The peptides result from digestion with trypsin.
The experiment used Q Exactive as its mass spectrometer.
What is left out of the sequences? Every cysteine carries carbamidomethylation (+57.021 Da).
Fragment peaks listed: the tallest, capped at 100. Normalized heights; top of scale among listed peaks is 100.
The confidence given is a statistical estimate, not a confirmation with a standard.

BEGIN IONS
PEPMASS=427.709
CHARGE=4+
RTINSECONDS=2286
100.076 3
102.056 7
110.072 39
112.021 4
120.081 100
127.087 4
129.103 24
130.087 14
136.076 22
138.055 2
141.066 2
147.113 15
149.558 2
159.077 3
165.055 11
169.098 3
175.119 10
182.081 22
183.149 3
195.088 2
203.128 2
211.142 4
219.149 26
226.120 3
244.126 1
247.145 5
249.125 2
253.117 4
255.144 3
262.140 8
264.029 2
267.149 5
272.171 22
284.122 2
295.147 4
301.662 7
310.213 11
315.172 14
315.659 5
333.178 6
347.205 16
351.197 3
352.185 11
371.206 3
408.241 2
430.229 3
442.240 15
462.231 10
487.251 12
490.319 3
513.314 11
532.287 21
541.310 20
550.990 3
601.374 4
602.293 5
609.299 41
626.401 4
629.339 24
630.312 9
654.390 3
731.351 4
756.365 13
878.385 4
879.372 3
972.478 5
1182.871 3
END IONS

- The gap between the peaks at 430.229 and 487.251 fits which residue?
  The gap is 57.022, which matches glycine (G), residue mass 57.021.

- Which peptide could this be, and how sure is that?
  TGGAHLGHVFEDGPADK
Estimated confidence: 0.99

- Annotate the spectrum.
  102.056: imm(E)
110.072: imm(H)
120.081: imm(F)
129.103: y1-H2O
130.087: y1-NH3
141.066: b2-H2O
147.113: y1
159.077: b2
226.120: int(GPA)
244.126: y5++
262.140: y2
284.122: int(PAD)
315.172: y3-H2O
333.178: y3
430.229: y4
487.251: y5
602.293: b12-H2O++
731.351: b8
878.385: y8

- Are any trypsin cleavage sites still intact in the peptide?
  No missed sites.

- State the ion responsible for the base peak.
  The annotation at m/z 120.081 is imm(F), which stands for the immonium ion of phenylalanine.

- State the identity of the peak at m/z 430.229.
  The ion y4 accounts for m/z 430.229: the last 4 residues (PADK), charge 1+.

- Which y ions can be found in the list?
  y1, y2, y3, y4, y5 and y8.